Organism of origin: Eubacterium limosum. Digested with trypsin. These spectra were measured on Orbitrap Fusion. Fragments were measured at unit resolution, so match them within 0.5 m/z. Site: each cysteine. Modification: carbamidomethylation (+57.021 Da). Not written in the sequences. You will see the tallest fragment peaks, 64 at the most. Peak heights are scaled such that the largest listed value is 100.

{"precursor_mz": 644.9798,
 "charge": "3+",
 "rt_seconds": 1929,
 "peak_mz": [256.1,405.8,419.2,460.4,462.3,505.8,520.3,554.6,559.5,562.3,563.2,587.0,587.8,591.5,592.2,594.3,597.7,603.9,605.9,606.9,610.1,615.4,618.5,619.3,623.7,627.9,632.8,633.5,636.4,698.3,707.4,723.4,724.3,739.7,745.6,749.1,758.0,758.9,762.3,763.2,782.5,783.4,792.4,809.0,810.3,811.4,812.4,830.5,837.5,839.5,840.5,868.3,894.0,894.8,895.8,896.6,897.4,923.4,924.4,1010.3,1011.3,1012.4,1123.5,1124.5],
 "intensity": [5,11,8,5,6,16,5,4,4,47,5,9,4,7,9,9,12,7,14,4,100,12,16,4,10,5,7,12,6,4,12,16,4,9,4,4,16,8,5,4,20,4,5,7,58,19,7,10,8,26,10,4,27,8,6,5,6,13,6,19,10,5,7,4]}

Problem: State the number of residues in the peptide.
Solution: It contains 17 residues.

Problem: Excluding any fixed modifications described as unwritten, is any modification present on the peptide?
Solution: No modifications to list.

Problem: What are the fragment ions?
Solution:
ion	m/z
y5+	594.3
y6+	723.4
y7+	810.3
y7++	405.8
y8+	923.4
y12++	707.4
y13++	758.0
y14++	839.5
b3+	256.1
b4+	419.2
b5+	520.3
b8+	897.4
b9+	1010.3
b9++	505.8
b10+	1123.5
b10++	562.3
b11++	605.9
b14++	809.0
b15++	837.5
b16++	894.0
y7-H2O+	792.4
y12-H2O++	698.3
y14-H2O++	830.5
y6+ isotope	724.3
y7+ isotope	811.4
y8+ isotope	924.4
b9+ isotope	1011.3
b10+ isotope	1124.5

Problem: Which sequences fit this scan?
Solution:
1. AAIYTGCCLLSENYGIK - firm

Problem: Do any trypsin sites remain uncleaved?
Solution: No.

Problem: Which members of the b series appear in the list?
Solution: b3, b4, b5, b8, b9, b10, b11, b14, b15 and b16.